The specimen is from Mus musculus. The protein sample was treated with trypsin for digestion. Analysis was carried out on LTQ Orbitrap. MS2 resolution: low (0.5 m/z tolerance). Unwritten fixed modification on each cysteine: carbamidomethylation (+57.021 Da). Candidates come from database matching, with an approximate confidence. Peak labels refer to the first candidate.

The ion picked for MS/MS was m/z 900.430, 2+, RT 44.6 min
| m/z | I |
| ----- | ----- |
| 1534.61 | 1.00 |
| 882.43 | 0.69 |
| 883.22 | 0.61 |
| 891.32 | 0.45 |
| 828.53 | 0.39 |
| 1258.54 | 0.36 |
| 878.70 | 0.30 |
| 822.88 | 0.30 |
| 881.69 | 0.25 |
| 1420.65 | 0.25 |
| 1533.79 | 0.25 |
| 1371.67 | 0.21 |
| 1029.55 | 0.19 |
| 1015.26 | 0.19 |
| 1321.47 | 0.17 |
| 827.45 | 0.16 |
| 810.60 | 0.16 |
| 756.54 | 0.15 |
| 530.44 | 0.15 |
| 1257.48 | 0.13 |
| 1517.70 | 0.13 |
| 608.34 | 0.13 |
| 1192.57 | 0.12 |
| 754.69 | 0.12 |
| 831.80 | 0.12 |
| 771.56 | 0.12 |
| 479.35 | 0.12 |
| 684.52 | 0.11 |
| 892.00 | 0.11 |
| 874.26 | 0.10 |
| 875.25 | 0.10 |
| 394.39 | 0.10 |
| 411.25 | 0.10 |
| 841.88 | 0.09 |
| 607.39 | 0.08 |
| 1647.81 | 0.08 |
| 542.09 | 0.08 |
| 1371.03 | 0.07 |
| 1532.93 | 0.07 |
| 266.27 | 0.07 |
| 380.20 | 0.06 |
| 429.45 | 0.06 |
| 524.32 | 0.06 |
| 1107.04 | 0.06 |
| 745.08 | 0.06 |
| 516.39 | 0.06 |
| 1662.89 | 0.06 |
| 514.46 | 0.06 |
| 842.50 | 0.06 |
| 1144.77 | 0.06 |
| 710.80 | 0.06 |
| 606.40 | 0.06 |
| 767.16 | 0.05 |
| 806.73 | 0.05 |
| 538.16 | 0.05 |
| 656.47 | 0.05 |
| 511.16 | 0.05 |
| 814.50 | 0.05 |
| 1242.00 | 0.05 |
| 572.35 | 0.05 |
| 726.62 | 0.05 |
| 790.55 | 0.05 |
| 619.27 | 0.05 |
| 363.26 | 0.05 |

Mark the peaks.
y3 +NLK(+6.02) 380.20
y4 +V 479.35
y5 +E 608.34
y6 +Y 771.56
y8 +DE 1015.26
y10 +NE 1258.54
y11 +I 1371.67
y13 +QY 1662.89
y13++ 831.80
b4 542.09
b5 +N 656.47
b8 +EDE 1029.55
b9 +Y 1192.57
b10 +E 1321.47
b11 +V 1420.65
b11++ 710.80
b13 +NL 1647.81
y3-NH3 363.26
y13-H2O++ 822.88
b3-H2O 411.25
b4-H2O 524.32
b6-H2O 767.16
b7-H2O 882.43
y12-NH3 or b12-NH3 1517.70
y12 or b12 1534.61
prec-H2O++ 891.32

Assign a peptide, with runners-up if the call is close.
1) HQYINEDEYEVNLK(+6.02) (confidence 0.99)

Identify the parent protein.
Ubiquitin carboxyl-terminal hydrolase 7 (Usp7, Q6A4J8), residues 1049 to 1062.

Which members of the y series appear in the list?
y3, y4, y5, y6, y8, y10, y11 and y13.

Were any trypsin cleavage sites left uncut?
No.

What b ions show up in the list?
b4, b5, b8, b9, b10, b11 and b13.